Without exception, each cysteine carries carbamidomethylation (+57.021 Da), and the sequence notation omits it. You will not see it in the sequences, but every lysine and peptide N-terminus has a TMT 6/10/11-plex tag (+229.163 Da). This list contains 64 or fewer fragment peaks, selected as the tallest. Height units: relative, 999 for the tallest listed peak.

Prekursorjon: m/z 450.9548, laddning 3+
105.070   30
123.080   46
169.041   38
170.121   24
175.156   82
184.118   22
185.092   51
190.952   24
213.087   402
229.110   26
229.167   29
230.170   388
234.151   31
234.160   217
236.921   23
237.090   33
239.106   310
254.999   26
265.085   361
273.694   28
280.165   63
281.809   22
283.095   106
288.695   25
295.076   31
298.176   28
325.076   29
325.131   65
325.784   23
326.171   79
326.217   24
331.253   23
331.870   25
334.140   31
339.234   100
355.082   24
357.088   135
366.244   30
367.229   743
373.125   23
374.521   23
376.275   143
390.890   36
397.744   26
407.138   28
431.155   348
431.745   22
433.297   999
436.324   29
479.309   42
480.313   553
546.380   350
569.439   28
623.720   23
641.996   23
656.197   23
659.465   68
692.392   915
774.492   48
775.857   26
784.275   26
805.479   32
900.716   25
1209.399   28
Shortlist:
1) HLPDLLGK: 99%
Mods: only the fixed ones | Elemental formula: C57[13C]8H109N13[15N]2O15 | Precursor mass error: -0.8 ppm | Cleavages seen: 7 of 7 | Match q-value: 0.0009 | Measured neutral mass: 1349.843 Da | Stretches of unproven order: none
Fragment matches:
mz,ion
376.275,y(1) +K
433.297,y(2) +G
546.380,y(3) +L
273.694,y(3)++
659.465,y(4) +L
774.492,y(5) +D
367.229,b(1) +H
184.118,b(1)++
480.313,b(2) +L
692.392,b(4) +PD
805.479,b(5) +L
339.234,a(1)
185.092,int. PD-CO
213.087,int. PD
326.171,int. LPD
230.170,tag ion

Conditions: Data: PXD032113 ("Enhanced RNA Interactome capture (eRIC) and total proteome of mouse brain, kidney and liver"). Sample organism: Mus musculus. Ex vivo enhanced RNA interactome capture (eRIC) was used to define the RNA-bound proteomes of mouse brain, kidney and liver, comparing UV-crosslinked organ cryosections with non-crosslinked controls and with the total proteome input. Experimental condition: strain: C57BL/6J; genotype: wild type. The digesting enzyme was trypsin. Source instrument: Orbitrap Fusion Lumos.